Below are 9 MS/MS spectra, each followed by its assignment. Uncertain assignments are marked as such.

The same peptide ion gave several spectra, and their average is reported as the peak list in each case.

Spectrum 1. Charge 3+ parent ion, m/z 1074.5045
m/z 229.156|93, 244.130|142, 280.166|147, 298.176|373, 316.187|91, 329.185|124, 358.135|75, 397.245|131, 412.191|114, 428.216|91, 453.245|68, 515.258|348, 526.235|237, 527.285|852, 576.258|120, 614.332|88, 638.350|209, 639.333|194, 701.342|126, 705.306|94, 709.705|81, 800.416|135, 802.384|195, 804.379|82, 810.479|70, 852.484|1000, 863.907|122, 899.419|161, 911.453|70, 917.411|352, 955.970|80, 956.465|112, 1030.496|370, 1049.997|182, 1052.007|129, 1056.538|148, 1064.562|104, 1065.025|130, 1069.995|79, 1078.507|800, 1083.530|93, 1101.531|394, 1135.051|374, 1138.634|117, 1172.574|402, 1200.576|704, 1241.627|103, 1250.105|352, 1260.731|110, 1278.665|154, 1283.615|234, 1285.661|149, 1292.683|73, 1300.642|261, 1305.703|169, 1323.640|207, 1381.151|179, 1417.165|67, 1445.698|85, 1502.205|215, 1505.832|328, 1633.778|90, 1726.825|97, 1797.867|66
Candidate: AFGGGADFVMLGGMLAGHEESGGRIVEENGEK
Est. probability: 90%
Backbone bonds with an ion: 13 of 31 | From protein: GMP reductase (guaC, P60560)
What each peak is:
m/z 229.156|93 unknown, 244.130|142 unknown, 280.166|147 unknown, 298.176|373 unknown, 316.187|91 unknown, 329.185|124 unknown, 358.135|75 unknown, 397.245|131 unknown, 412.191|114 unknown, 428.216|91 unknown, 453.245|68 unknown, 515.258|348 unknown, 526.235|237 unknown, 527.285|852 unknown, 576.258|120 unknown, 614.332|88 unknown, 638.350|209 unknown, 639.333|194 unknown, 701.342|126 unknown, 705.306|94 y(6), 709.705|81 unknown, 800.416|135 unknown, 802.384|195 unknown, 804.379|82 y(7), 810.479|70 unknown, 852.484|1000 unknown, 863.907|122 y(16)^2, 899.419|161 y(17)^2, 911.453|70 unknown, 917.411|352 unknown, 955.970|80 y(18)^2, 956.465|112 y(18)^2 13C, 1030.496|370 unknown, 1049.997|182 y(20)^2, 1052.007|129 unknown, 1056.538|148 y(9)-17, 1064.562|104 unknown, 1065.025|130 unknown, 1069.995|79 y(21)-17^2, 1078.507|800 y(21)^2, 1083.530|93 unknown, 1101.531|394 unknown, 1135.051|374 y(22)^2, 1138.634|117 unknown, 1172.574|402 unknown, 1200.576|704 y(23)^2, 1241.627|103 unknown, 1250.105|352 y(24)^2, 1260.731|110 unknown, 1278.665|154 unknown, 1283.615|234 unknown, 1285.661|149 unknown, 1292.683|73 unknown, 1300.642|261 unknown, 1305.703|169 unknown, 1323.640|207 b(27)^2, 1381.151|179 y(26)^2, 1417.165|67 unknown, 1445.698|85 unknown, 1502.205|215 y(30)^2, 1505.832|328 unknown, 1633.778|90 unknown, 1726.825|97 y(16), 1797.867|66 y(17)

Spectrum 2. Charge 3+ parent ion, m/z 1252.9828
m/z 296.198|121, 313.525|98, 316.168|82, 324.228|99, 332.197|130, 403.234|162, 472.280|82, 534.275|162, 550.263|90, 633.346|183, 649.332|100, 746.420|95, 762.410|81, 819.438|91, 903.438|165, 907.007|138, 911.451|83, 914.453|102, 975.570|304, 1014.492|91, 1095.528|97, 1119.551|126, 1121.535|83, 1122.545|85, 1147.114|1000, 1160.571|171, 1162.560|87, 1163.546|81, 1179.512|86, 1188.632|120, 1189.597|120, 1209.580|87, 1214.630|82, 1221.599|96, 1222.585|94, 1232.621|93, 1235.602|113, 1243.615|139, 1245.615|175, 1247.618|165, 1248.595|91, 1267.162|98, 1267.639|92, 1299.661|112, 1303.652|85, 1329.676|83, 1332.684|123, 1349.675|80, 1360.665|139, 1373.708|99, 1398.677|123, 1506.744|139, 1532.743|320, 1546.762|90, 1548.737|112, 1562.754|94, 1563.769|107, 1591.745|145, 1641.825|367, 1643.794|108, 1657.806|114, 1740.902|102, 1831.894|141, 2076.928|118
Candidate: AFLAMVLAQNTPVVLLDEPTTYLDINHQVDLM[+15.9949]R
Est. probability: 90%
Backbone bonds with an ion: 11 of 32 | From protein: Fe(3+) dicitrate transport ATP-binding protein FecE (fecE, P15031)
What each peak is:
m/z 296.198|121 internal PVV, 313.525|98 unknown, 316.168|82 y(5)-18^2, 324.228|99 unknown, 332.197|130 b(3), 403.234|162 b(4), 472.280|82 unknown, 534.275|162 b(5), 550.263|90 y(4), 633.346|183 b(6), 649.332|100 y(5), 746.420|95 b(7), 762.410|81 unknown, 819.438|91 unknown, 903.438|165 unknown, 907.007|138 unknown, 911.451|83 unknown, 914.453|102 y(7), 975.570|304 unknown, 1014.492|91 unknown, 1095.528|97 unknown, 1119.551|126 unknown, 1121.535|83 unknown, 1122.545|85 unknown, 1147.114|1000 unknown, 1160.571|171 unknown, 1162.560|87 unknown, 1163.546|81 unknown, 1179.512|86 unknown, 1188.632|120 unknown, 1189.597|120 unknown, 1209.580|87 unknown, 1214.630|82 unknown, 1221.599|96 unknown, 1222.585|94 unknown, 1232.621|93 unknown, 1235.602|113 unknown, 1243.615|139 unknown, 1245.615|175 unknown, 1247.618|165 unknown, 1248.595|91 unknown, 1267.162|98 unknown, 1267.639|92 unknown, 1299.661|112 unknown, 1303.652|85 unknown, 1329.676|83 unknown, 1332.684|123 unknown, 1349.675|80 y(23)^2, 1360.665|139 unknown, 1373.708|99 unknown, 1398.677|123 unknown, 1506.744|139 unknown, 1532.743|320 y(12), 1546.762|90 unknown, 1548.737|112 unknown, 1562.754|94 y(27)^2, 1563.769|107 unknown, 1591.745|145 unknown, 1641.825|367 unknown, 1643.794|108 unknown, 1657.806|114 unknown, 1740.902|102 unknown, 1831.894|141 y(15), 2076.928|118 unknown

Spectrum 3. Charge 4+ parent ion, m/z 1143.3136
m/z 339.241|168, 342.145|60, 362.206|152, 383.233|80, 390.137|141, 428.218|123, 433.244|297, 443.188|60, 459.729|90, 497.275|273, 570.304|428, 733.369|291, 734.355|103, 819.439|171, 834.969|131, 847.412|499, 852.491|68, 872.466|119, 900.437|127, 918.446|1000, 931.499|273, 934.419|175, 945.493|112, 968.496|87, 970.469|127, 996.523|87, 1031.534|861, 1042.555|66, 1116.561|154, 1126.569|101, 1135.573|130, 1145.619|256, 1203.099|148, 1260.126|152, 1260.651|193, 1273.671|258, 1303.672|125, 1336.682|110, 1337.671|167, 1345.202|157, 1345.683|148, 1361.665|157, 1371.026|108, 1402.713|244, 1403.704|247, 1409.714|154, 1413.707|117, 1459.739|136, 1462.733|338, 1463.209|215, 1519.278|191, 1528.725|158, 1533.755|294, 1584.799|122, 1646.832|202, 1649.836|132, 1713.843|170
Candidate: ANSSTTTAAEPLKMSYVEGLLSSN[+0.9840]QKDVLMEEIIANYHANTK
Est. probability: 98%
Backbone bonds with an ion: 20 of 41
What each peak is:
m/z 339.241|168 internal PLK, 342.145|60 b(4)-18, 362.206|152 y(3), 383.233|80 unknown, 390.137|141 internal MEE, 428.218|123 unknown, 433.244|297 y(4), 443.188|60 b(5)-18, 459.729|90 y(8)^2, 497.275|273 unknown, 570.304|428 y(5), 733.369|291 y(6), 734.355|103 unknown, 819.439|171 unknown, 834.969|131 unknown, 847.412|499 y(7), 852.491|68 unknown, 872.466|119 unknown, 900.437|127 y(8)-18, 918.446|1000 y(8), 931.499|273 unknown, 934.419|175 b(10), 945.493|112 unknown, 968.496|87 unknown, 970.469|127 unknown, 996.523|87 unknown, 1031.534|861 y(9), 1042.555|66 unknown, 1116.561|154 y(19)^2, 1126.569|101 b(22)^2, 1135.573|130 unknown, 1145.619|256 unknown, 1203.099|148 unknown, 1260.126|152 y(22)^2, 1260.651|193 unknown, 1273.671|258 y(11), 1303.672|125 unknown, 1336.682|110 y(24)-17^2, 1337.671|167 unknown, 1345.202|157 y(24)^2, 1345.683|148 y(24)^2 13C, 1361.665|157 unknown, 1371.026|108 unknown, 1402.713|244 y(12), 1403.704|247 b(14), 1409.714|154 y(25)^2, 1413.707|117 unknown, 1459.739|136 unknown, 1462.733|338 b(28)^2, 1463.209|215 unknown, 1519.278|191 b(29)^2, 1528.725|158 unknown, 1533.755|294 y(13), 1584.799|122 b(30)^2, 1646.832|202 y(14), 1649.836|132 y(29)^2, 1713.843|170 b(32)^2

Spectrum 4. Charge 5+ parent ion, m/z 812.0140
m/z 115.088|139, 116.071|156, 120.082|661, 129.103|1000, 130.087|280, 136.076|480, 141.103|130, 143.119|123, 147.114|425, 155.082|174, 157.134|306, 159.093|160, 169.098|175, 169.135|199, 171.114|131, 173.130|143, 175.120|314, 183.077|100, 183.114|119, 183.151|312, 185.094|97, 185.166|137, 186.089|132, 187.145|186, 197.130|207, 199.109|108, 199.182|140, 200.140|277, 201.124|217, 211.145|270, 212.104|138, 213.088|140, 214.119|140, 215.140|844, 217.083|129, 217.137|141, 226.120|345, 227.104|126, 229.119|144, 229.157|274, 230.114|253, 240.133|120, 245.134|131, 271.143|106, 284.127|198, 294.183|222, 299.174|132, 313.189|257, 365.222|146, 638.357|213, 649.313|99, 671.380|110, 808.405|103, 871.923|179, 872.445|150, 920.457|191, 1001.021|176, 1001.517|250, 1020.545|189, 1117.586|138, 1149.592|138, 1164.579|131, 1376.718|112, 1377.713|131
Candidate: AKN[+0.9840]ALATIAQAQEESLGDN[+0.9840]KPADDLLNLEGVDRDLAFK
Est. probability: 60%
Other possibilities: AKN[+0.9840]ALATIAQAQEESLGDNKPADDLLN[+0.9840]LEGVDRDLAFK, probability 30%
The doubt is over which residue is modified.
From protein: Transcription termination/antitermination protein NusA (nusA, P0AFF6)
What each peak is, taking the likeliest candidate:
m/z 115.088|139 unknown, 116.071|156 unknown, 120.082|661 imm. F, 129.103|1000 y(1)-18, 130.087|280 y(1)-17, 136.076|480 unknown, 141.103|130 unknown, 143.119|123 unknown, 147.114|425 y(1), 155.082|174 unknown, 157.134|306 unknown, 159.093|160 unknown, 169.098|175 unknown, 169.135|199 unknown, 171.114|131 unknown, 173.130|143 unknown, 175.120|314 unknown, 183.077|100 unknown, 183.114|119 y(3)^2, 183.151|312 unknown, 185.094|97 b(4)-17^2, 185.166|137 unknown, 186.089|132 unknown, 187.145|186 unknown, 197.130|207 unknown, 199.109|108 unknown, 199.182|140 unknown, 200.140|277 b(2), 201.124|217 unknown, 211.145|270 unknown, 212.104|138 unknown, 213.088|140 unknown, 214.119|140 unknown, 215.140|844 unknown, 217.083|129 unknown, 217.137|141 unknown, 226.120|345 unknown, 227.104|126 unknown, 229.119|144 unknown, 229.157|274 unknown, 230.114|253 unknown, 240.133|120 unknown, 245.134|131 unknown, 271.143|106 internal AQA, 284.127|198 internal PAD, 294.183|222 y(2), 299.174|132 unknown, 313.189|257 internal IAQ, 365.222|146 y(3), 638.357|213 unknown, 649.313|99 unknown, 671.380|110 b(7), 808.405|103 precursor-18^5, 871.923|179 unknown, 872.445|150 unknown, 920.457|191 unknown, 1001.021|176 y(18)^2, 1001.517|250 y(18)^2 13C, 1020.545|189 y(9), 1117.586|138 unknown, 1149.592|138 y(10), 1164.579|131 unknown, 1376.718|112 y(12), 1377.713|131 y(12) 13C

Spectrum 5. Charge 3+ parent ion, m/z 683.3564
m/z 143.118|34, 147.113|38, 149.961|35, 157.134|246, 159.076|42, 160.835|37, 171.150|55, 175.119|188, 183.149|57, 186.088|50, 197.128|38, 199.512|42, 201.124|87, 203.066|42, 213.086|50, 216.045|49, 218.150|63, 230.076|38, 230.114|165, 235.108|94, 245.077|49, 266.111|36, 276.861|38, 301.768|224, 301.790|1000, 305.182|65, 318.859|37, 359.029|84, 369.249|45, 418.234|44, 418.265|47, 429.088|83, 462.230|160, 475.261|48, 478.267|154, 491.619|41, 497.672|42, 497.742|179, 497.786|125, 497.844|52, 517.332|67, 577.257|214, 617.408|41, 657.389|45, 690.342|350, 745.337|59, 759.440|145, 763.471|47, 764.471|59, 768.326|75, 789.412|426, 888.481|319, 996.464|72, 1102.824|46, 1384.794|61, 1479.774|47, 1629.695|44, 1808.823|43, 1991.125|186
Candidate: AILALSDNDADN[+0.9840]AFVVLSAK
Est. probability: 45%
Other possibilities: AILALSDN[+0.9840]DADNAFVVLSAK, probability 45%
The doubt is over which residue is modified.
From protein: Voltage-gated potassium channel Kch (kch, P31069)
What each peak is, taking the likeliest candidate:
m/z 143.118|34 unknown, 147.113|38 y(1), 149.961|35 unknown, 157.134|246 a(2), 159.076|42 unknown, 160.835|37 unknown, 171.150|55 unknown, 175.119|188 unknown, 183.149|57 unknown, 186.088|50 unknown, 197.128|38 unknown, 199.512|42 unknown, 201.124|87 y(2)-17, 203.066|42 unknown, 213.086|50 unknown, 216.045|49 unknown, 218.150|63 y(2), 230.076|38 unknown, 230.114|165 unknown, 235.108|94 unknown, 245.077|49 unknown, 266.111|36 unknown, 276.861|38 unknown, 301.768|224 unknown, 301.790|1000 unknown, 305.182|65 y(3), 318.859|37 unknown, 359.029|84 unknown, 369.249|45 b(4), 418.234|44 unknown, 418.265|47 y(4), 429.088|83 unknown, 462.230|160 unknown, 475.261|48 unknown, 478.267|154 unknown, 491.619|41 unknown, 497.672|42 unknown, 497.742|179 unknown, 497.786|125 unknown, 497.844|52 unknown, 517.332|67 y(5), 577.257|214 unknown, 617.408|41 unknown, 657.389|45 unknown, 690.342|350 unknown, 745.337|59 unknown, 759.440|145 unknown, 763.471|47 y(7), 764.471|59 unknown, 768.326|75 unknown, 789.412|426 unknown, 888.481|319 unknown, 996.464|72 unknown, 1102.824|46 unknown, 1384.794|61 unknown, 1479.774|47 unknown, 1629.695|44 unknown, 1808.823|43 unknown, 1991.125|186 unknown

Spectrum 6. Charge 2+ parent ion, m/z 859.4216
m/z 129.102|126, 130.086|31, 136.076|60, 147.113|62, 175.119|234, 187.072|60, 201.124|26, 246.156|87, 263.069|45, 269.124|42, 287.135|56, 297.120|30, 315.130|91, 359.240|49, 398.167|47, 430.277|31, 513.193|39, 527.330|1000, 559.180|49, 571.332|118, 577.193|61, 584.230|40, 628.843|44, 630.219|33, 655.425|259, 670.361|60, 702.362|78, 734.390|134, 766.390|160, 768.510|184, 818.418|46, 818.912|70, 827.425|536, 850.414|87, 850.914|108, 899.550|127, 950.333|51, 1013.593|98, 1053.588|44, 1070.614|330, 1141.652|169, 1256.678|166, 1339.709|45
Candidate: ADGAM[+15.9949]DAGNMLKPALAR
Est. probability: 99%
Backbone bonds with an ion: 14 of 16 | From protein: Chaperone protein ClpB (clpB, P63284)
What each peak is:
m/z 129.102|126 unknown, 130.086|31 unknown, 136.076|60 unknown, 147.113|62 unknown, 175.119|234 y(1), 187.072|60 b(2), 201.124|26 unknown, 246.156|87 y(2), 263.069|45 internal M[+15.9949]D, 269.124|42 unknown, 287.135|56 a(4), 297.120|30 b(4)-18, 315.130|91 b(4), 359.240|49 y(3), 398.167|47 b(5)-64, 430.277|31 y(4), 513.193|39 b(6)-64, 527.330|1000 y(5), 559.180|49 b(6)-18, 571.332|118 y(11)^2, 577.193|61 b(6), 584.230|40 b(7)-64, 628.843|44 y(12)^2, 630.219|33 b(7)-18, 655.425|259 y(6), 670.361|60 y(13)-64^2, 702.362|78 y(13)^2, 734.390|134 y(15)-64^2, 766.390|160 y(15)^2, 768.510|184 y(7), 818.418|46 unknown, 818.912|70 unknown, 827.425|536 precursor-64^2, 850.414|87 precursor-18^2, 850.914|108 precursor-17^2, 899.550|127 y(8), 950.333|51 b(10), 1013.593|98 y(9), 1053.588|44 y(10)-17, 1070.614|330 y(10), 1141.652|169 y(11), 1256.678|166 y(12), 1339.709|45 y(13)-64

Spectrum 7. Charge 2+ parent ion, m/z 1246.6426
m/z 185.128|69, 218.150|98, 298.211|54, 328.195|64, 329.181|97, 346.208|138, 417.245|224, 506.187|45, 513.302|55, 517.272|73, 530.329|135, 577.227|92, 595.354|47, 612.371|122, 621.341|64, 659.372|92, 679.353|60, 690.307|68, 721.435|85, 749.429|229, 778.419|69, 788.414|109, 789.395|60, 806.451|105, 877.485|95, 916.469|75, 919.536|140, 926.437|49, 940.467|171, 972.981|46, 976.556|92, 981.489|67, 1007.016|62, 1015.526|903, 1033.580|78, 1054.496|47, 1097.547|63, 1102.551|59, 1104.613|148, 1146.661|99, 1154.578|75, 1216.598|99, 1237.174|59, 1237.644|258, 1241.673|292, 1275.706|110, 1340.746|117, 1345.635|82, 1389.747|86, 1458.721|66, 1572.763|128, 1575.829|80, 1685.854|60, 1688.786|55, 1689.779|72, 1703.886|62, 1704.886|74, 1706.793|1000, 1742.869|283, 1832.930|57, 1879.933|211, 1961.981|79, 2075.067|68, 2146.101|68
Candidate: ALLTNVHGLNLEN[+0.9840]WQEELAQAK
Est. probability: 50%
Other possibilities: ALLTN[+0.9840]VHGLNLENWQEELAQAK, probability 25%; ALLTNVHGLN[+0.9840]LENWQEELAQAK, probability 20%
The doubt is over which residue is modified.
From protein: Bifunctional aspartokinase/homoserine dehydrogenase 1 (thrA, P00561)
What each peak is, taking the likeliest candidate:
m/z 185.128|69 b(2), 218.150|98 y(2), 298.211|54 b(3), 328.195|64 y(3)-18, 329.181|97 y(3)-17, 346.208|138 y(3), 417.245|224 y(4), 506.187|45 unknown, 513.302|55 b(5), 517.272|73 unknown, 530.329|135 y(5), 577.227|92 unknown, 595.354|47 unknown, 612.371|122 b(6), 621.341|64 unknown, 659.372|92 y(6), 679.353|60 unknown, 690.307|68 unknown, 721.435|85 a(7), 749.429|229 b(7), 778.419|69 unknown, 788.414|109 y(7), 789.395|60 unknown, 806.451|105 b(8), 877.485|95 unknown, 916.469|75 y(8), 919.536|140 b(9), 926.437|49 unknown, 940.467|171 unknown, 972.981|46 b(17)-18^2, 976.556|92 unknown, 981.489|67 y(17)-18^2, 1007.016|62 unknown, 1015.526|903 unknown, 1033.580|78 b(10), 1054.496|47 unknown, 1097.547|63 unknown, 1102.551|59 y(9), 1104.613|148 unknown, 1146.661|99 b(11), 1154.578|75 y(20)^2, 1216.598|99 unknown, 1237.174|59 unknown, 1237.644|258 precursor-18^2, 1241.673|292 unknown, 1275.706|110 b(12), 1340.746|117 unknown, 1345.635|82 unknown, 1389.747|86 unknown, 1458.721|66 unknown, 1572.763|128 unknown, 1575.829|80 unknown, 1685.854|60 unknown, 1688.786|55 unknown, 1689.779|72 unknown, 1703.886|62 unknown, 1704.886|74 unknown, 1706.793|1000 unknown, 1742.869|283 unknown, 1832.930|57 unknown, 1879.933|211 unknown, 1961.981|79 y(17)-18, 2075.067|68 unknown, 2146.101|68 unknown

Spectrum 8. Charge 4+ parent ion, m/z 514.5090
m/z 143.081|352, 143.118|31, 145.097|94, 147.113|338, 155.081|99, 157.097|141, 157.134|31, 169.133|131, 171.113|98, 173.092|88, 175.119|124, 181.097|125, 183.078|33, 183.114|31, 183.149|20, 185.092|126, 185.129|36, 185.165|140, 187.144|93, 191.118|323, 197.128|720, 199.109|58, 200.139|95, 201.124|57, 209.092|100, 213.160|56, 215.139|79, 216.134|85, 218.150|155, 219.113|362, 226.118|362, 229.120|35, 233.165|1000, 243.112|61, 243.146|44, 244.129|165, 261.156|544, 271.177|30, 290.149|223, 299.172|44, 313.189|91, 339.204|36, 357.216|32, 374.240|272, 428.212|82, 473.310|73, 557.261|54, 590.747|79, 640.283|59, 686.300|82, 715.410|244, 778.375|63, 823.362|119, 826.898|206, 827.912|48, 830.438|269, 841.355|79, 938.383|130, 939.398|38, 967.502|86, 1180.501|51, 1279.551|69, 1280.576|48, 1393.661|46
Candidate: AAFIPSKDEEHN[+0.9840]NQVLNK
Est. probability: 95%
Backbone bonds with an ion: 11 of 17 | From protein: Malate synthase A (aceB, P08997)
What each peak is:
m/z 143.081|352 b(2), 143.118|31 unknown, 145.097|94 unknown, 147.113|338 y(1), 155.081|99 unknown, 157.097|141 unknown, 157.134|31 unknown, 169.133|131 unknown, 171.113|98 unknown, 173.092|88 unknown, 175.119|124 unknown, 181.097|125 unknown, 183.078|33 unknown, 183.114|31 unknown, 183.149|20 unknown, 185.092|126 unknown, 185.129|36 unknown, 185.165|140 unknown, 187.144|93 unknown, 191.118|323 unknown, 197.128|720 unknown, 199.109|58 unknown, 200.139|95 unknown, 201.124|57 unknown, 209.092|100 unknown, 213.160|56 unknown, 215.139|79 unknown, 216.134|85 unknown, 218.150|155 unknown, 219.113|362 unknown, 226.118|362 unknown, 229.120|35 unknown, 233.165|1000 unknown, 243.112|61 unknown, 243.146|44 y(2)-18, 244.129|165 y(2)-17, 261.156|544 y(2), 271.177|30 unknown, 290.149|223 b(3), 299.172|44 unknown, 313.189|91 internal PSK, 339.204|36 unknown, 357.216|32 y(3)-17, 374.240|272 y(3), 428.212|82 internal PSKD, 473.310|73 y(4), 557.261|54 internal PSKDE, 590.747|79 unknown, 640.283|59 unknown, 686.300|82 internal PSKDEE, 715.410|244 b(7), 778.375|63 y(13)^2, 823.362|119 unknown, 826.898|206 y(14)^2, 827.912|48 unknown, 830.438|269 b(8), 841.355|79 unknown, 938.383|130 unknown, 939.398|38 unknown, 967.502|86 y(8), 1180.501|51 unknown, 1279.551|69 unknown, 1280.576|48 unknown, 1393.661|46 unknown

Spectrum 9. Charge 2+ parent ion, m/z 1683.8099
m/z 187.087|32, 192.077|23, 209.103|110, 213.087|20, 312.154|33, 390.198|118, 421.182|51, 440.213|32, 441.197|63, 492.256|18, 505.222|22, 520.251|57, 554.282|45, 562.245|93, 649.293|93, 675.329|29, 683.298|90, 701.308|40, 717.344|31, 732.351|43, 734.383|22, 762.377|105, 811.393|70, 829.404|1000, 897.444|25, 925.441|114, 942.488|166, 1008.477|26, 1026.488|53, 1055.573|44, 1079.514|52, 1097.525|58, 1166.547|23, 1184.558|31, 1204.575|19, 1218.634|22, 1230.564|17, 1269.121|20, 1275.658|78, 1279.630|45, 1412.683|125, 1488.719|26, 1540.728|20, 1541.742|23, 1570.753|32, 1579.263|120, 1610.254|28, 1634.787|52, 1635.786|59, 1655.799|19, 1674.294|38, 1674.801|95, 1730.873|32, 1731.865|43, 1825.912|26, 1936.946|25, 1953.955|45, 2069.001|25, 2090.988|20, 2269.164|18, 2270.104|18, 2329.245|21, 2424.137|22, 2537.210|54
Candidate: AHPDVELYTASIDQGLN[+0.9840]EHGYIIPGLGDAGDK
Est. probability: 98%
Backbone bonds with an ion: 20 of 31 | From protein: Uracil phosphoribosyltransferase (upp, P0A8F0)
What each peak is:
m/z 187.087|32 unknown, 192.077|23 unknown, 209.103|110 b(2), 213.087|20 internal PD, 312.154|33 internal PDV, 390.198|118 y(4), 421.182|51 b(4), 440.213|32 internal PGLGD, 441.197|63 internal PDVE, 492.256|18 a(5), 505.222|22 y(5), 520.251|57 b(5), 554.282|45 internal PDVEL, 562.245|93 y(6), 649.293|93 b(6), 675.329|29 y(7), 683.298|90 unknown, 701.308|40 unknown, 717.344|31 internal PDVELY, 732.351|43 y(8), 734.383|22 a(7), 762.377|105 b(7), 811.393|70 y(9)-18, 829.404|1000 y(9), 897.444|25 a(8), 925.441|114 b(8), 942.488|166 y(10), 1008.477|26 b(9)-18, 1026.488|53 b(9), 1055.573|44 y(11), 1079.514|52 b(10)-18, 1097.525|58 b(10), 1166.547|23 b(11)-18, 1184.558|31 b(11), 1204.575|19 unknown, 1218.634|22 y(12), 1230.564|17 unknown, 1269.121|20 unknown, 1275.658|78 y(13), 1279.630|45 b(12)-18, 1412.683|125 unknown, 1488.719|26 unknown, 1540.728|20 b(14), 1541.742|23 b(14) 13C, 1570.753|32 y(30)-18^2, 1579.263|120 unknown, 1610.254|28 unknown, 1634.787|52 unknown, 1635.786|59 unknown, 1655.799|19 unknown, 1674.294|38 unknown, 1674.801|95 precursor-18^2, 1730.873|32 unknown, 1731.865|43 unknown, 1825.912|26 unknown, 1936.946|25 unknown, 1953.955|45 unknown, 2069.001|25 unknown, 2090.988|20 unknown, 2269.164|18 unknown, 2270.104|18 y(22), 2329.245|21 unknown, 2424.137|22 unknown, 2537.210|54 unknown

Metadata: Source species: Escherichia coli. Dissociation method: HCD.